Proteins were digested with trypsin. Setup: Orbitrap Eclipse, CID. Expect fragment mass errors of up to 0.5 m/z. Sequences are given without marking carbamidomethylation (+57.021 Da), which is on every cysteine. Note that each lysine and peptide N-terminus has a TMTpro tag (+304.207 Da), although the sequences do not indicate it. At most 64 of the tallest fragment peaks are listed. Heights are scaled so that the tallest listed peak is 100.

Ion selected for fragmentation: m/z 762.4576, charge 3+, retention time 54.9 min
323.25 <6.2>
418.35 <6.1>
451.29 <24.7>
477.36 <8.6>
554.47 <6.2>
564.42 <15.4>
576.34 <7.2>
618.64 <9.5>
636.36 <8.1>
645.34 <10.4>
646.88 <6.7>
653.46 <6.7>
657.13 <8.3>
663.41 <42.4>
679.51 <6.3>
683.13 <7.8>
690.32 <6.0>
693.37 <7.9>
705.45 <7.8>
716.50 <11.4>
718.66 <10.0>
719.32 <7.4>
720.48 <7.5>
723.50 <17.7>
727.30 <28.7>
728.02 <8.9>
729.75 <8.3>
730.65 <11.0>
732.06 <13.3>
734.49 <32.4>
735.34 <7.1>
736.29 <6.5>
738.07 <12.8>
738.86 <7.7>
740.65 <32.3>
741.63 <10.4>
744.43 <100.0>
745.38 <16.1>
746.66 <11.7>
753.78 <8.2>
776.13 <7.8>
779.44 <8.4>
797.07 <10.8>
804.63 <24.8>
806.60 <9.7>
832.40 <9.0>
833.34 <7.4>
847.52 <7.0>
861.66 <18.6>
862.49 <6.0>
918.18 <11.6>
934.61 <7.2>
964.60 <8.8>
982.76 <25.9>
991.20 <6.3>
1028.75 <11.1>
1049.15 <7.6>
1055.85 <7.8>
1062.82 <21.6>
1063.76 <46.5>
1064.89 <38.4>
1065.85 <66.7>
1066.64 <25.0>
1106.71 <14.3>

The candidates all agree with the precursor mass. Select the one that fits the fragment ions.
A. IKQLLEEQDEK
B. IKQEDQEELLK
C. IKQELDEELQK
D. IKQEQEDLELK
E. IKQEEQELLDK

Option D. Ion types: b and y; matched: 6 for A, 12 for B, 8 for C, 14 for D and 10 for E.

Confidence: 0.99
Peak assignments: 418.35 is b1; 451.29 is y1; 554.47 is b4++; 564.42 is y2; 618.64 is b5++; 683.13 is b6++; 693.37 is y3; 718.66 is y9++; 740.65 is b7++; 797.07 is b8++; 806.60 is y4; 861.66 is b9++; 918.18 is b10++; 934.61 is y10++